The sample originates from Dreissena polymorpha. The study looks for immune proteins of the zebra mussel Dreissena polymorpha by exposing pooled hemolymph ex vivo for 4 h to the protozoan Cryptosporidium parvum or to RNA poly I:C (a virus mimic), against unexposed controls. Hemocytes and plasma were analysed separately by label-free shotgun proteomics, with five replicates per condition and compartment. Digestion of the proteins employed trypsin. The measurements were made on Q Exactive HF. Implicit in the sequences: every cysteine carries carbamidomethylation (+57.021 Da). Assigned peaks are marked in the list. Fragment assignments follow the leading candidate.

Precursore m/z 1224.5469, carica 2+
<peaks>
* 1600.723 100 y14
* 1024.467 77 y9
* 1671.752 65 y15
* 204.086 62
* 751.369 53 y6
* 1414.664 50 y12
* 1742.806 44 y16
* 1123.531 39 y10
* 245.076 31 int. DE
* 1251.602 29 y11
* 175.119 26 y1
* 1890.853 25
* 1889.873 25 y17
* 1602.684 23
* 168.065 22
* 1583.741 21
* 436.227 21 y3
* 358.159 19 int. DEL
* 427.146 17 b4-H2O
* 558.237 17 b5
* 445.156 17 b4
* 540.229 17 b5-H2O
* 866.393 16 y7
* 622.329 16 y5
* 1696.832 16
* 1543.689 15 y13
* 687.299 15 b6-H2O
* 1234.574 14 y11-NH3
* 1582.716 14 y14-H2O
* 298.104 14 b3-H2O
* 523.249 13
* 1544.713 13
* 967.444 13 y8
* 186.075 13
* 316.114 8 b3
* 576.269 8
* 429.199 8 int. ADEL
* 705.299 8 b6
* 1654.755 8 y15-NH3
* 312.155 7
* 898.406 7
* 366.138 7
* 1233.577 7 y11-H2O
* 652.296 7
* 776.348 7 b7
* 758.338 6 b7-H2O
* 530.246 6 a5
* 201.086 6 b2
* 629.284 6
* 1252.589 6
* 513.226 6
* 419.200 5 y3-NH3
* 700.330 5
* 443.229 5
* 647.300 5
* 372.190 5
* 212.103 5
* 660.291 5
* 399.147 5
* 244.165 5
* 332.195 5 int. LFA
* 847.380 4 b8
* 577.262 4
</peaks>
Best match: EADELFAAGEYQVGTDESVFNR at M+1 (0.90)
Modifications: none | Chemical formula: C106H155N27O40 | Species: Dreissena polymorpha | Stretches of unproven order: E1-A2, S18-V19, F20-N21